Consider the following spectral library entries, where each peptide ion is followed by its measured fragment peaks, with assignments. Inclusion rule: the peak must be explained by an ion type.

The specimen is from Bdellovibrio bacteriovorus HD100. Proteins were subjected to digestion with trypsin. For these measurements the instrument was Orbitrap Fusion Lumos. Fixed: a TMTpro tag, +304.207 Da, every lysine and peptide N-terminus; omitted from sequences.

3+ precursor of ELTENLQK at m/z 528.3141
305.2134,242 = tag ion;
434.2570,162 = b1;
451.3197,1000 = y1;
547.3423,155 = b2;
562.3531,147 = y2-NH3;
579.3751,259 = y2;
630.3784,71 = b3-H2O;
648.3857,150 = b3;
777.4355,118 = b4;
891.4731,226 = b5
Conf.: 99%

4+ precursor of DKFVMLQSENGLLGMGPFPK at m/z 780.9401
217.1333,78 = PF-CO internal;
245.1288,51 = PF internal;
274.6905,119 = y2++;
302.1500,50 = GPF internal;
305.2156,61 = tag ion;
388.1454,28 = SENG internal;
396.7519,60 = y4++;
420.2416,34 = b1;
451.3199,245 = y1;
500.3078,56 = b3++;
519.2948,24 = y7++;
548.3731,1000 = y2;
549.8427,103 = b4++;
615.3638,278 = b5++;
671.9060,255 = b6++;
695.4397,48 = y3;
735.9344,338 = b7++;
770.9415,43 = b8-NH3++;
792.4916,134 = y4;
843.9726,107 = b9++;
849.5168,134 = y5;
892.4772,37 = b10-NH3++;
900.9933,86 = b10++;
929.5035,435 = b11++;
977.5385,63 = b12-NH3++;
986.0475,135 = b12++;
1037.5791,60 = y7;
1071.0905,45 = b14++;
1098.6879,36 = b4;
1229.7239,52 = b5
Conf.: 99%

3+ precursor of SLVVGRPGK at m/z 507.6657
303.2011,310 = y3++;
305.2144,255 = tag ion;
372.7384,60 = y4-NH3++;
392.2452,264 = b1;
451.3192,252 = y1;
458.7985,427 = b6++;
487.3187,70 = b2-H2O;
505.3302,442 = b2;
565.3715,94 = y8++;
604.3976,701 = b3;
605.3946,1000 = y3;
703.4681,274 = b4;
760.4886,95 = b5;
801.4893,113 = y5-NH3;
818.5189,78 = y5;
899.5675,53 = b6-NH3;
900.5590,119 = y6-NH3;
917.5879,106 = y6;
1016.6490,75 = y7
Conf.: 99%

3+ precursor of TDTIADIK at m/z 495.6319
305.2145,148 = tag ion;
406.2611,159 = b1;
451.3204,1000 = y1;
493.2973,180 = a2;
521.2884,410 = b2;
564.4025,247 = y2;
604.3265,375 = b3-H2O;
622.3377,622 = b3;
679.4343,220 = y3;
735.4156,250 = b4
Conf.: 90%
Could also be: TDTLADIK, 5%